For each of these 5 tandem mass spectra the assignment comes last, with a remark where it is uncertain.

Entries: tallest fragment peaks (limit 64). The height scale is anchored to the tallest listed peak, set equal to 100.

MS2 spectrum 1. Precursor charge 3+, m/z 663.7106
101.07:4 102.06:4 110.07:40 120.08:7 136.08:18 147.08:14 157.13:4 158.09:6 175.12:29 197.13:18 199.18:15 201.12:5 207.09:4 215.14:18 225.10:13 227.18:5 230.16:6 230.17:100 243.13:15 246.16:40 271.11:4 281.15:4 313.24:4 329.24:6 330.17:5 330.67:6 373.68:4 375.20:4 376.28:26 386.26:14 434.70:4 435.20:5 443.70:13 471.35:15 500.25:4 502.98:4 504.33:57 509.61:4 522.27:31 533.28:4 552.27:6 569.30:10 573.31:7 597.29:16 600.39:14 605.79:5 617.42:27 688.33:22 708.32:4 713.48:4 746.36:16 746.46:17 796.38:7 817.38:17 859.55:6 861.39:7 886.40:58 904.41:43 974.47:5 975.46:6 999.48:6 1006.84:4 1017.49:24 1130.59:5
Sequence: (+229.16)-VEDDESLLLELK(+229.16)Q
Estimated probability: 99%
Assigned peaks: 147.08 -> y1 | 504.33 -> y2 | 617.42 -> y3 | 746.46 -> y4 | 859.55 -> y5 | 329.24 -> b1 | 573.31 -> b3 | 688.33 -> b4 | 817.38 -> b5 | 904.41 -> b6 | 1017.49 -> b7 | 1130.59 -> b8 | 600.39 -> y3-NH3 | 886.40 -> b6-H2O | 999.48 -> b7-H2O | 330.17 -> internal-ESL | 713.48 -> internal-LELK(+229.16) | 101.07 -> immonium Q | 102.06 -> immonium E | 230.17 -> whole tag

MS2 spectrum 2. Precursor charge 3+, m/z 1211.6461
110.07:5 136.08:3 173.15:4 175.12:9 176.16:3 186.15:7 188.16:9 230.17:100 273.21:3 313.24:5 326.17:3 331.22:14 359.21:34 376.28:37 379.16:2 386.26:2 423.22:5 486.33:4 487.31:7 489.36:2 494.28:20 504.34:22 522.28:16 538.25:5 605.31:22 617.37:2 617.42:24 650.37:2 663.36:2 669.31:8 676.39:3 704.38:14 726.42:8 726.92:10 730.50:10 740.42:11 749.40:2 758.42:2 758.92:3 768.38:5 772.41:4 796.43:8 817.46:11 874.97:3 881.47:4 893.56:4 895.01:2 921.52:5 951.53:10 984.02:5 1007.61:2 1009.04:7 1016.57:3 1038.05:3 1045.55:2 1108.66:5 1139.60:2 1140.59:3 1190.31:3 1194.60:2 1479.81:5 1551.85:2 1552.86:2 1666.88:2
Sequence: (+229.16)-EYM(+15.99)VISW(+31.99)K(+229.16)PPLDDGGSEITNYIIEK(+229.16)
Estimated probability: 40%
Runners-up: none of these, 60%
Assigned peaks: 376.28 -> y1 | 676.39 -> y9^2+ | 1045.55 -> y17^2+ | 359.21 -> b1 | 522.28 -> b2 | 669.31 -> b3 | 768.38 -> b4 | 881.47 -> b5 | 772.41 -> b8^2+ | 487.31 -> y2-H2O | 605.31 -> b3-CH4SO | 704.38 -> b4-CH4SO | 817.46 -> b5-CH4SO | 331.22 -> a1 | 494.28 -> a2 | 1190.31 -> precursor-CH4SO^3+ | 326.17 -> internal-PLD | 379.16 -> internal-TNY | 423.22 -> internal-PPLD | 538.25 -> internal-PPLDD | 663.36 -> internal-SW(+31.99)K(+229.16) | 136.08 -> immonium Y | 230.17 -> whole tag

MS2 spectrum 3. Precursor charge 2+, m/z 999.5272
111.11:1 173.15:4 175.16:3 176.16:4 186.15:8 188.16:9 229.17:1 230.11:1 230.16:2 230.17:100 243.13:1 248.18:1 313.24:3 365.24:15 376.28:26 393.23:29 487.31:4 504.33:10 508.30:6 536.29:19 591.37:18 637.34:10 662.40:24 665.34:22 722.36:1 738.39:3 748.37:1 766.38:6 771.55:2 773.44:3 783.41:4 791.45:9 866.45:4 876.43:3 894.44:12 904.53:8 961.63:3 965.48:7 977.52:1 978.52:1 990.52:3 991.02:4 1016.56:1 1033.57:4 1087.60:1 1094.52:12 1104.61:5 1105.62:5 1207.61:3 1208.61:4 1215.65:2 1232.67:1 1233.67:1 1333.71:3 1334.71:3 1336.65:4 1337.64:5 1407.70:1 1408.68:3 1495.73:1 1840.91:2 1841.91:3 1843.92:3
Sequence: (+229.16)-YE(+14.02)ETQAELEASQK(+229.16)
Estimated probability: 90%
Assigned peaks: 376.28 -> y1 | 504.33 -> y2 | 591.37 -> y3 | 662.40 -> y4 | 791.45 -> y5 | 904.53 -> y6 | 1033.57 -> y7 | 1104.61 -> y8 | 1232.67 -> y9 | 1333.71 -> y10 | 393.23 -> b1 | 536.29 -> b2 | 665.34 -> b3 | 766.38 -> b4 | 894.44 -> b5 | 965.48 -> b6 | 1094.52 -> b7 | 1207.61 -> b8 | 1336.65 -> b9 | 1407.70 -> b10 | 487.31 -> y2-NH3 | 773.44 -> y5-H2O | 1215.65 -> y9-NH3 | 748.37 -> b4-H2O | 876.43 -> b5-H2O | 365.24 -> a1 | 508.30 -> a2 | 637.34 -> a3 | 738.39 -> a4 | 866.45 -> a5 | 990.52 -> precursor-H2O^2+ | 991.02 -> precursor-NH3^2+ | 230.11 -> internal-TQ | 243.13 -> internal-EL | 230.17 -> whole tag | 1105.62 -> y8 iso1 | 1208.61 -> b8 iso1 | 1233.67 -> y9 iso1 | 1334.71 -> y10 iso1 | 1337.64 -> b9 iso1

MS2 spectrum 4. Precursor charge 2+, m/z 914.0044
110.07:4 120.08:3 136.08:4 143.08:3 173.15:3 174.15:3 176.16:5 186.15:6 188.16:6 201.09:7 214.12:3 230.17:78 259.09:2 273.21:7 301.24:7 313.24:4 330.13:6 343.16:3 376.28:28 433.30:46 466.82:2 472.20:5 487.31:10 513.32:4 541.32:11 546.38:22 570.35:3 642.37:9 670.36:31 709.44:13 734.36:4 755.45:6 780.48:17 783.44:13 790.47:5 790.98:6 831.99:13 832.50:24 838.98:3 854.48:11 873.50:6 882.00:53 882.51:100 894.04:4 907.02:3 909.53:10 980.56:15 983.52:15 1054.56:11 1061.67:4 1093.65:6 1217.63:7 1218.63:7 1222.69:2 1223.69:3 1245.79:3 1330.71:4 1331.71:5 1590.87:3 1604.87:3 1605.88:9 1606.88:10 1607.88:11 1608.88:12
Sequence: (+229.16)-M(+15.99)K(+100.02)EIAEAYLGK(+229.16)
Estimated probability: 90%
Assigned peaks: 376.28 -> y1 | 433.30 -> y2 | 546.38 -> y3 | 709.44 -> y4 | 780.48 -> y5 | 909.53 -> y6 | 980.56 -> y7 | 1093.65 -> y8 | 1222.69 -> y9 | 734.36 -> b3 | 541.32 -> b2-CH4SO | 670.36 -> b3-CH4SO | 783.44 -> b4-CH4SO | 854.48 -> b5-CH4SO | 983.52 -> b6-CH4SO | 1054.56 -> b7-CH4SO | 1217.63 -> b8-CH4SO | 1330.71 -> b9-CH4SO | 882.00 -> precursor-CH4SO^2+ | 136.08 -> immonium Y | 230.17 -> whole tag | 882.51 -> precursor-CH4SO^2+ iso1 | 1218.63 -> b8-CH4SO iso1 | 1223.69 -> y9 iso1 | 1331.71 -> b9-CH4SO iso1

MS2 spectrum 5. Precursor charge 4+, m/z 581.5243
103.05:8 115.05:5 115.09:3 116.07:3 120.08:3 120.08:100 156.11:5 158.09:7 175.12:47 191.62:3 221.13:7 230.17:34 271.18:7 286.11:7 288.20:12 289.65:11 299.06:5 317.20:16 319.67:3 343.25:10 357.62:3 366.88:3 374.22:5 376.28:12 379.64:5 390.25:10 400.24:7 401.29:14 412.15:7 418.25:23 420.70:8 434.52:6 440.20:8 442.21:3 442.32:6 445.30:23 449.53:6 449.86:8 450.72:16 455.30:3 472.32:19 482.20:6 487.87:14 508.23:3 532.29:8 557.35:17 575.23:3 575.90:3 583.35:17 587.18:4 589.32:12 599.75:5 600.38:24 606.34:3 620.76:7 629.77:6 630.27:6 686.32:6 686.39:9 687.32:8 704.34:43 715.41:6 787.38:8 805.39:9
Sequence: (+229.16)-STNGDTFLGGEDFDQALLR with a calcium ion in place of two protons (+37.947 Da); the site is not settled
Estimated probability: 90%
Assigned peaks: 175.12 -> y1 | 288.20 -> y2 | 401.29 -> y3 | 472.32 -> y4 | 600.38 -> y5 | 450.72 -> y7^2+ | 508.23 -> y8^2+ | 629.77 -> y11^2+ | 686.32 -> y12^2+ | 317.20 -> b1 | 418.25 -> b2 | 532.29 -> b3 | 589.32 -> b4 | 704.34 -> b5 | 805.39 -> b6 | 158.09 -> y1-NH3 | 271.18 -> y2-NH3 | 455.30 -> y4-NH3 | 583.35 -> y5-NH3 | 620.76 -> y11-H2O^2+ | 400.24 -> b2-H2O | 687.32 -> b5-NH3 | 787.38 -> b6-H2O | 390.25 -> a2 | 115.05 -> internal-GG | 120.08 -> immonium F | 230.17 -> whole tag | 630.27 -> y11^2+ iso1

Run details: Sample organism: Mus musculus. Protease for the digest: trypsin. Fragment spectra were generated by HCD and measured on Q Exactive.